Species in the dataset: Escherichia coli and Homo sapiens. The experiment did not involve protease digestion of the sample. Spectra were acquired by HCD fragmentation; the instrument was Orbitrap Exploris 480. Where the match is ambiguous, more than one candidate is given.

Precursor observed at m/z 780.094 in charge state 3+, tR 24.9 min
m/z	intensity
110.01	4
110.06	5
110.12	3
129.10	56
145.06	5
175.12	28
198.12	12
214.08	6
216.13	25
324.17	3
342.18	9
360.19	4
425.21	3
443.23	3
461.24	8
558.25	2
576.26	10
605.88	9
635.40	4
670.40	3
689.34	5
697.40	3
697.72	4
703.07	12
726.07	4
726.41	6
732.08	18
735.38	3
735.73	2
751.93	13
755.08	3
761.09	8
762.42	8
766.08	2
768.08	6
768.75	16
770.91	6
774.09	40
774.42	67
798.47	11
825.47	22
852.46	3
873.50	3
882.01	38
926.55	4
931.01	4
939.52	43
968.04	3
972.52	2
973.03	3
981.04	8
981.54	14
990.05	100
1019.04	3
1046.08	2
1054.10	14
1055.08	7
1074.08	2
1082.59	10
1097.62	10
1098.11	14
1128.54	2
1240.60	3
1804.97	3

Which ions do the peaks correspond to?
175.12 is y1 +R, 635.40 is y5, 798.47 is y6 +Y, 926.55 is y7 +K, 605.88 is y9(2+) +RK, 670.40 is y10(2+) +E, 751.93 is y11(2+) +Y, 825.47 is y12(2+) +F, 882.01 is y13(2+) +L, 939.52 is y14(2+) +D, 990.05 is y15(2+) +T, 1054.10 is y16(2+) +K, 703.07 is y16(3+), 1097.62 is y17(2+) +S, 732.08 is y17(3+), 761.09 is y18(3+) +S, 145.06 is b2 +GS, 360.19 is b4 +SK, 461.24 is b5 +T, 576.26 is b6 +D, 689.34 is b7 +L, 1128.54 is b10 +FYE, 770.91 is b13(2+) +RKK, 852.46 is b14(2+) +Y, 1082.59 is b18(2+), 873.50 is y13-17(2+), 931.01 is y14-17(2+), 981.04 is y15-18(2+), 981.54 is y15-17(2+), 214.08 is b3-18, 342.18 is b4-18, 443.23 is b5-18, 558.25 is b6-18, 1074.08 is b18-17(2+), 774.09 is precursor-18(3+), 774.42 is precursor-17(3+), 198.12 is int. SK-18, 216.13 is int. SK

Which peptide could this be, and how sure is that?
GSSKTDLFYERKKYGFKKR, 99%